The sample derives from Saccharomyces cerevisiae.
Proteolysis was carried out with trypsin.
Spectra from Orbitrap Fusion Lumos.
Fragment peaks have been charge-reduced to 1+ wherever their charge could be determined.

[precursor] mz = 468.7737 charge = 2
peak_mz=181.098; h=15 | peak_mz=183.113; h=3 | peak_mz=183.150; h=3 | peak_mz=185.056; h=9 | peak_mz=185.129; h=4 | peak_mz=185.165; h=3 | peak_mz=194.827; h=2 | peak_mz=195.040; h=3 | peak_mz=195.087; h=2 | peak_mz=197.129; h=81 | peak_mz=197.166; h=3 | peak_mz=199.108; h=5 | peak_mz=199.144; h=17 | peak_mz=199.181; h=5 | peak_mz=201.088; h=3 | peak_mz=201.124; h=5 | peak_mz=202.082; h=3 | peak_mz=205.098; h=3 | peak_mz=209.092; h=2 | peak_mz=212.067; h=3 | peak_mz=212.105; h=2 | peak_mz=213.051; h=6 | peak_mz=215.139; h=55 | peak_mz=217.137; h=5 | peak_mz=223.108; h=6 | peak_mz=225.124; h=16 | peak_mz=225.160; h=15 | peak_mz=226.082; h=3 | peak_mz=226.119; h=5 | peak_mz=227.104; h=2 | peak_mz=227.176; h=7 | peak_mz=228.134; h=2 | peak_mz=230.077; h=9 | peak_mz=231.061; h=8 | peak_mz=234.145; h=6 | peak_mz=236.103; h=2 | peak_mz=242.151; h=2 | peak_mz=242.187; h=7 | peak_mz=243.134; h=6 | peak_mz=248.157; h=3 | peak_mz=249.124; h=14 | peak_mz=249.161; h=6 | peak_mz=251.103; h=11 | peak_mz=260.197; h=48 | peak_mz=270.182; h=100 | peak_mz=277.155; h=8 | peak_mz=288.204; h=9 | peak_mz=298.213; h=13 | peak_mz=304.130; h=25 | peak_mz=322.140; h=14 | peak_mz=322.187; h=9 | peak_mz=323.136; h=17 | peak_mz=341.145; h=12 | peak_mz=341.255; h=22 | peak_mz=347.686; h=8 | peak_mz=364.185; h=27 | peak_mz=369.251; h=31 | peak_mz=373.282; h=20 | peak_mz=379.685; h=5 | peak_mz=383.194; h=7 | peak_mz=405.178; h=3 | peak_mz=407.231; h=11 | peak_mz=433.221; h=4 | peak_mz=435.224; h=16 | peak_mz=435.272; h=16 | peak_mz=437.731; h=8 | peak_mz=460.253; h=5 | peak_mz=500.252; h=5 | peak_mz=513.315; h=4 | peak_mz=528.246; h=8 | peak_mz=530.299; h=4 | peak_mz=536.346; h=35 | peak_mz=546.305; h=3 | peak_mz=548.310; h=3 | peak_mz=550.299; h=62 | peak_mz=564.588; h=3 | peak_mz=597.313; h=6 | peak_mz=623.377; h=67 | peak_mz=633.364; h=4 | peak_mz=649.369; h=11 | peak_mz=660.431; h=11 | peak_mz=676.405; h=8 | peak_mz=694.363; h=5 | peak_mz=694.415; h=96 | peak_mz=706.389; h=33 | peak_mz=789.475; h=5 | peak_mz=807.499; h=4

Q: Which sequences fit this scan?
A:
1. ELASYILK (prob. 0.99)

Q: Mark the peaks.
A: 215.139 (a_2); 225.124 (b_2-H2O); 242.187 (y_2-H2O); 243.134 (b_2); 260.197 (y_2); 304.130 (ASY-H2O internal); 322.140 (ASY internal); 364.185 (SYI internal); 373.282 (y_3); 383.194 (b_4-H2O); 435.224 (LASY internal); 536.346 (y_4); 623.377 (y_5); 676.405 (y_6-H2O); 694.415 (y_6); 807.499 (y_7)

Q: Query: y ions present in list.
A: y2, y3, y4, y5, y6 and y7.

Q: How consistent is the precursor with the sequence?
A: Since the calculated m/z is 468.7737, the error works out to +0.1 ppm.

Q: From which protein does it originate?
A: Serine/threonine-protein kinase KIN2 (KIN2, P13186), residues 1136 to 1143.